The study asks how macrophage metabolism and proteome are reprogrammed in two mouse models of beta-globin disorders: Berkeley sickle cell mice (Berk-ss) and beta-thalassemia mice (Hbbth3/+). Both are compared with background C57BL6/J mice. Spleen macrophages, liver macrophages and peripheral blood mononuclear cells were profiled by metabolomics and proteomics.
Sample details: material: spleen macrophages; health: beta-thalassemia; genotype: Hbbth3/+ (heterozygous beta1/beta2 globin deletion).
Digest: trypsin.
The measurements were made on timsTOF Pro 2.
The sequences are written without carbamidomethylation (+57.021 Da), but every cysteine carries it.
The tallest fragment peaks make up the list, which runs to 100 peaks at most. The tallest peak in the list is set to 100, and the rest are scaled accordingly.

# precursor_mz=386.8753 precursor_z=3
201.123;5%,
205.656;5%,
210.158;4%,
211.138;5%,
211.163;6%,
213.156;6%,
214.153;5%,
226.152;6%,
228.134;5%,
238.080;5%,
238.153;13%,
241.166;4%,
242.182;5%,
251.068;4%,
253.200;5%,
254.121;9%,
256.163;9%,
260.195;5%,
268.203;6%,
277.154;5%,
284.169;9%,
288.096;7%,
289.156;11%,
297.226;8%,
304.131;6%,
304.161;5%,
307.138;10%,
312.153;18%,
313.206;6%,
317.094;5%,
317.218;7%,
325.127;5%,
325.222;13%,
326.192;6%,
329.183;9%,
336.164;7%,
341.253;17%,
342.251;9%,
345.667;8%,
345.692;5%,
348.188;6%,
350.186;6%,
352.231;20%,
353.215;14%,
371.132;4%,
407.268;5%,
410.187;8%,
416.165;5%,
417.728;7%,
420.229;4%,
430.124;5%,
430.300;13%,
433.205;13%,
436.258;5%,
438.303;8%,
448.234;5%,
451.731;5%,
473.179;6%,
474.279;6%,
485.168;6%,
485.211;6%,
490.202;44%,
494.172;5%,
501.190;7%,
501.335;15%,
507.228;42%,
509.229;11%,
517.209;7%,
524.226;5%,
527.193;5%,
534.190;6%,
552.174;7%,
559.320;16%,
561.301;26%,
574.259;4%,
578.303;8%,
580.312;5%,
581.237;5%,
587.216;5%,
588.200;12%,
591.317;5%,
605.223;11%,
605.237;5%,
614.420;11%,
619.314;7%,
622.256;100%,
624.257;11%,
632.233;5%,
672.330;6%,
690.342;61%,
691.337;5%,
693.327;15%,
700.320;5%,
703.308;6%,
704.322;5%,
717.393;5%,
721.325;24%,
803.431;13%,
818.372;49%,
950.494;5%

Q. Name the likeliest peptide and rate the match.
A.
#1 IKVPVDW[Dioxidation]NR - 90%

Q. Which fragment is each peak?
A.
ion	m/z
y2+ +NR	289.156
y3+ +W[Dioxidation]	507.228
y3++	254.121
y4+ +D	622.256
y5+ +V	721.325
y6+ +P	818.372
b2+ +IK	242.182
b3+ +V	341.253
b4+ +P	438.303
y3-NH3+	490.202
y4-NH3+	605.237
y5-H2O+	703.308
PVD internal	312.153
KVP internal	325.222

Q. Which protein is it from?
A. Plastin-2 (Lcp1, Q61233), residues 433 to 441.

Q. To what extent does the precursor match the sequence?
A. The calculated m/z equals 386.8804; accordingly, the error equals -13.1 ppm.